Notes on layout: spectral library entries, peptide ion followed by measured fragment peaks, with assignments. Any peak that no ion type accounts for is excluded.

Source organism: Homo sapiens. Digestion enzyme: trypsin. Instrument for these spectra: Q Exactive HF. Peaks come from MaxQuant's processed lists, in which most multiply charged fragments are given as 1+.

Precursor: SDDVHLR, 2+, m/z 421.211
175.07 [21.9] <a_2>,
175.12 [100.0] <y_1>,
203.07 [32.7] <b_2>,
288.20 [49.8] <y_2>,
318.09 [66.0] <b_3>,
425.26 [81.3] <y_3>,
524.33 [26.3] <y_4>,
639.35 [44.9] <y_5>
Estimated probability: 99%